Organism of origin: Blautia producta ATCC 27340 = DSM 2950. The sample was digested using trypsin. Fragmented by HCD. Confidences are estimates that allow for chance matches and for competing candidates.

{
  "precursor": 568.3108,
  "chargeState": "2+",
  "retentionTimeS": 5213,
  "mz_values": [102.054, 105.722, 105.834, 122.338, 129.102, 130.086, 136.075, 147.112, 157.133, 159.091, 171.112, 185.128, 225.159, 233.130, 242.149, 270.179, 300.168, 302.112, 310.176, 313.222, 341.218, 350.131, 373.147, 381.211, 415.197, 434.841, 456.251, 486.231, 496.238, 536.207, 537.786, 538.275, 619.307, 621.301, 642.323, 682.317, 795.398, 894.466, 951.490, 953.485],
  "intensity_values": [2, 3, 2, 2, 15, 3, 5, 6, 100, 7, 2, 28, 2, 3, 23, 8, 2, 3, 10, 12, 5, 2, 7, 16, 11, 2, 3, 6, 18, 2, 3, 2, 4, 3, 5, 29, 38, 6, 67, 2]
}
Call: AIGVLWDAYK 0.99
PTMs: none; Chemical formula: C55H82N12O14; Mass error: -0.3 ppm; Matched intensity: 92%; Backbone bonds with an ion: 8 of 9; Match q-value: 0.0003; Source protein: Phage capsid protein (GXM18_17890, A0ABX6JAP0); Taxon: Blautia producta; Precursor neutral mass: 1134.607 Da
Annotated peaks: {"a2": 157.133, "y8": 951.490, "y6": 795.398, "y5": 682.317, "b2": 185.128, "b3": 242.149, "y4": 496.238, "y3": 381.211, "y1-18": 129.102, "a4": 313.222, "internal LWD": 415.197, "y2": 310.176, "internal IGV": 270.179, "internal WDA": 373.147, "immonium W": 159.091, "internal LWDA": 486.231, "y7": 894.466, "y1": 147.112, "b4": 341.218, "immonium Y": 136.075, "internal WD": 302.112, "y1-17": 130.086, "internal LW": 300.168, "internal IG": 171.112, "internal DAY": 350.131}